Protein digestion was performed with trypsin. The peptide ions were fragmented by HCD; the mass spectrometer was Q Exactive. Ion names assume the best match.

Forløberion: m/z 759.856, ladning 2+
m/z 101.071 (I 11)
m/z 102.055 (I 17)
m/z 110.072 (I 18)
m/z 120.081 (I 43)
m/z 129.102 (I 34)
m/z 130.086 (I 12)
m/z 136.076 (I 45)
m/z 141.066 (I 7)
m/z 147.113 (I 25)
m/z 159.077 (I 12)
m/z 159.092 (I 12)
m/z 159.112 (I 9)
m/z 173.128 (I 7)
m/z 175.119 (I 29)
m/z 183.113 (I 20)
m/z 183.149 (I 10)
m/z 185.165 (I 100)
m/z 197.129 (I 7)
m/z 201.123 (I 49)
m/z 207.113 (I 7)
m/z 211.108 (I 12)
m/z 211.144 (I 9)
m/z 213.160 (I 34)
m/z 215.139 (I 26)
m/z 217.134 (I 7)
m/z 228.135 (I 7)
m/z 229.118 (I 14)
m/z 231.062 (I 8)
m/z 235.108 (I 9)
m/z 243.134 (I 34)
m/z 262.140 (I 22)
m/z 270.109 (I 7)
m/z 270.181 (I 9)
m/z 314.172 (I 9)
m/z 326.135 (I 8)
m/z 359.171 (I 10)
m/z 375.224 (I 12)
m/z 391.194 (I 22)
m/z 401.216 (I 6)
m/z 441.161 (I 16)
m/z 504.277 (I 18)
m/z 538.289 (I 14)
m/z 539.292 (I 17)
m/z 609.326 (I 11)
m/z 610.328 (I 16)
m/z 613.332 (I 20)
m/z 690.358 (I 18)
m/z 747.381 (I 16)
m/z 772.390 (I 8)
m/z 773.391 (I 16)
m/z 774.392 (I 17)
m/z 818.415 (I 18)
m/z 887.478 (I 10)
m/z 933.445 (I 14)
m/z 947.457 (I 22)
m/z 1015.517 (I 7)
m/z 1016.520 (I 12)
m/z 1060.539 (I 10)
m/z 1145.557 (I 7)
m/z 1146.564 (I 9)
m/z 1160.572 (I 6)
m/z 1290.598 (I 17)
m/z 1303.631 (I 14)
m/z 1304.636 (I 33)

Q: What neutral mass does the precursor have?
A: Neutral mass: 1517.697 Da; formula: (m/z − 1.00728) × 2.

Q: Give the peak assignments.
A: 175.119 y1 +R, 391.194 y3 +TD, 504.277 y4 +I, 690.358 y5 +W, 818.415 y6 +Q, 947.457 y7 +E, 1060.539 y8 +L, 1290.598 y10 +DD, 229.118 b2 +EV, 211.108 b2-H2O, 326.135 b3-H2O, 441.161 b4-H2O, 102.055 a1, 201.123 a2, 401.216 internal-WIT, 101.071 Q immonium, 159.092 W immonium

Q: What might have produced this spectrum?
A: {"EVDDLEQWITDR": 0.99}

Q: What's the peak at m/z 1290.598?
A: The peak at m/z 1290.598 is y10: the last 10 residues (DDLEQWITDR), charge 1+.